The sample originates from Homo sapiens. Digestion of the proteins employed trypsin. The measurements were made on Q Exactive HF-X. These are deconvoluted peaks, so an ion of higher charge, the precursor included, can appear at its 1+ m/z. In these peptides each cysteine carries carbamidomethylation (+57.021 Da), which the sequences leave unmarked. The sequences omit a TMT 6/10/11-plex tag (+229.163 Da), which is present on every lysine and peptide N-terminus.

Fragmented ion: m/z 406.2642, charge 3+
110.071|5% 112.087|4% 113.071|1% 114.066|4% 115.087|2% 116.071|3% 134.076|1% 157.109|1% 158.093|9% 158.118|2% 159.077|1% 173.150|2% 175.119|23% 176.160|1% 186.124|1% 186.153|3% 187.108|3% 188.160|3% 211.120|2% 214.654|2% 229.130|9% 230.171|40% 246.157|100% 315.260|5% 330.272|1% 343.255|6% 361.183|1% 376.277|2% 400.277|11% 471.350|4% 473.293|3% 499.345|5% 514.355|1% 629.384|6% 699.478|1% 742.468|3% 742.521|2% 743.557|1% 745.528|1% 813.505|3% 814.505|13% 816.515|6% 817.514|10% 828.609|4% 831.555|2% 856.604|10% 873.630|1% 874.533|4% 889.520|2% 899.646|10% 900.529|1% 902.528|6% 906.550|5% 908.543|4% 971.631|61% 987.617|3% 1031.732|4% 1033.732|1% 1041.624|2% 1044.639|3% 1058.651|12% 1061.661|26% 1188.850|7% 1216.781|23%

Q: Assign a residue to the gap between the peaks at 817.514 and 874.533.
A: The difference is 57.019, which corresponds to glycine (G), residue mass 57.021.

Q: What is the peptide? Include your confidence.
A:
1. LGVKDAR	almost certain, 99%

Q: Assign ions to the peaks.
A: 175.119 [y1], 246.157 [y2], 361.183 [y3], 817.514 [y5], 874.533 [y6], 343.255 [b1], 400.277 [b2], 499.345 [b3], 856.604 [b4], 971.631 [b5], 157.109 [y1-H2O], 158.093 [y1-NH3], 229.130 [y2-NH3], 315.260 [a1], 471.350 [a3], 828.609 [a4], 1216.781 [precursor], 473.293 [int. KD], 514.355 [int. GVK], 629.384 [int. GVKD], 112.087 [imm(R-NH3)], 230.171 [whole tag]